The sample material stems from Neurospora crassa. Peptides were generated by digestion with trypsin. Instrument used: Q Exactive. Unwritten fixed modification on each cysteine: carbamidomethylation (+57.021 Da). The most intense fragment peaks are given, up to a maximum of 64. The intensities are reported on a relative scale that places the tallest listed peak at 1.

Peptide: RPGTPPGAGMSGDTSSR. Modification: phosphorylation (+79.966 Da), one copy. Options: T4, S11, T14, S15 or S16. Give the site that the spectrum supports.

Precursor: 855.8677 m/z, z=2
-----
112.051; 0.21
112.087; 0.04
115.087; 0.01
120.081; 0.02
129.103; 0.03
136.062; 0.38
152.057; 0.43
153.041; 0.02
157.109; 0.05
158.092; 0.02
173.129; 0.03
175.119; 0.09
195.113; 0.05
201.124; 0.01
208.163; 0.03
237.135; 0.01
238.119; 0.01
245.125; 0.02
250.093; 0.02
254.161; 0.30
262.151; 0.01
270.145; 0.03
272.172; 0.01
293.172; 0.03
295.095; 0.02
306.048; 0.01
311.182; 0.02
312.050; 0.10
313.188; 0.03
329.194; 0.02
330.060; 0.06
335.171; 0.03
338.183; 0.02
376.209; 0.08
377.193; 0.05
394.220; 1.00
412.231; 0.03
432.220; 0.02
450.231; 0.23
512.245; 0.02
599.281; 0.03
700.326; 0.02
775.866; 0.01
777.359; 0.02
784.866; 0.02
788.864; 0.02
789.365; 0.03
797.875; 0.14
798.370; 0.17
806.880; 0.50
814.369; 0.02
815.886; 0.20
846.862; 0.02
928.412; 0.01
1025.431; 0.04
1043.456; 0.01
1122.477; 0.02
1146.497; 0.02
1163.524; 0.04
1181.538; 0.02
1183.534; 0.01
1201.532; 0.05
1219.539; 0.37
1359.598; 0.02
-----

T4 accounts for y11+ at 1025.431, y12+ at 1122.477 and y13+ at 1219.539, which S11 cannot do. Placement on T4 fits y4+ at 450.231, y11+ at 1025.431 and y13+ at 1219.539; placement on T14 does not. The evidence from y4+ at 450.231, y11+ at 1025.431 and y13+ at 1219.539 fits T4 and not S15. The site of modification is T4; the peptide is RPGT[Phospho]PPGAGMSGDTSSR.

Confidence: near certain, 99%
Peak identities:
- y1+ +R, 175.12
- y2+ +S, 262.15
- y4+ +TS, 450.23
- y11+, 1025.43
- y12+ +P, 1122.48
- y13+ +P, 1219.54
- b2+ +RP, 254.16
- b3+ +G, 311.18
- y1-H2O+, 157.11
- y1-NH3+, 158.09
- y2-NH3+, 245.13
- y4-H2O+, 432.22
- y13-H2O+, 1201.53
- y15-H3PO4+, 1359.60
- b2-NH3+, 237.14
- b3-H2O+, 293.17
- b4-H3PO4+, 394.22
- b13-H3PO4+, 1163.52
- precursor-H3PO4++, 806.88
- precursor-H2O++, 846.86
- int. PP, 195.11
- immonium R-NH3, 112.09